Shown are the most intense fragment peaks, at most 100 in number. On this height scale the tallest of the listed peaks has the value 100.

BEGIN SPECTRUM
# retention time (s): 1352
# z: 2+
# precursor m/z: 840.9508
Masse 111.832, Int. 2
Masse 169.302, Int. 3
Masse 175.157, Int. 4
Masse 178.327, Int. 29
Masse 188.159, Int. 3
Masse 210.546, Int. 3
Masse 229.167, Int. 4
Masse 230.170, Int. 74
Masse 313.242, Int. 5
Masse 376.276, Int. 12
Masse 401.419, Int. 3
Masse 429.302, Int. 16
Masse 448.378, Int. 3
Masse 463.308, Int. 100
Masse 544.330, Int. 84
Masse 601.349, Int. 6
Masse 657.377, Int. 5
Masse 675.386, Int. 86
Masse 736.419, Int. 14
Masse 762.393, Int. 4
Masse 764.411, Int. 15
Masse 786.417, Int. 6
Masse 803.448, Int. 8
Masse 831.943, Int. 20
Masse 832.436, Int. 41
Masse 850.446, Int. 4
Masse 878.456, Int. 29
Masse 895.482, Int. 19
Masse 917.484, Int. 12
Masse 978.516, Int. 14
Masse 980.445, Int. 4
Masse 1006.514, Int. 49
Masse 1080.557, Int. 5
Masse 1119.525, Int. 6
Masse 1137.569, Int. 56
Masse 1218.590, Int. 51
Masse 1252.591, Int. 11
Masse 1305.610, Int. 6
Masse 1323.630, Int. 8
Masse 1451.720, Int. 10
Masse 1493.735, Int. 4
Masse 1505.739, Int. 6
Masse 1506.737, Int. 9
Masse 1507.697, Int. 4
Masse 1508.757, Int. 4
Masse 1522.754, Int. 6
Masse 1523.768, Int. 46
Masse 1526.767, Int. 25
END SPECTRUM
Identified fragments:
376.276	y1 +K(+229.16)
463.308	y2 +S
675.386	y4 +PD
803.448	y5 +Q
917.484	y6 +N
1080.557	y7 +Y
1137.569	y8 +G
1252.591	y9 +D
1323.630	y10 +A
429.302	b2 +K(+229.16)A
544.330	b3 +D
601.349	b4 +G
764.411	b5 +Y
878.456	b6 +N
1006.514	b7 +Q
1218.590	b9 +PD
1305.610	b10 +S
657.377	y4-H2O
786.417	y5-NH3
736.419	a5
978.516	a7
831.943	parent-H2O(2+)
832.436	parent-NH3(2+)
230.170	intact tag
Proposed peptide: K(+229.16)ADGYNQPDSK(+229.16), 95%; (+229.16)-KADGYNQPDSK(+229.16), 5%
The peaks do not settle the modification site.
Mods: a TMT 6/10/11-plex tag on K1 and a TMT 6/10/11-plex tag on K11; Chemical formula: C67[13C]8H119N17[15N]2O24; Theoretical neutral mass: 1679.8884 Da; Precursor error: -0.8 ppm; Explained intensity: 78%; Precursor neutral mass: 1679.887 Da; Order not fixed by the main ion series: P8-D9

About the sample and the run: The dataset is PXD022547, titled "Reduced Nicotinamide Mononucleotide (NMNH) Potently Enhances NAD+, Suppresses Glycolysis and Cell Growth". The sample comes from Homo sapiens. Sample conditions: material: cultured cells. The digest was prepared with trypsin. Data were collected with HCD fragmentation on Orbitrap Fusion Lumos.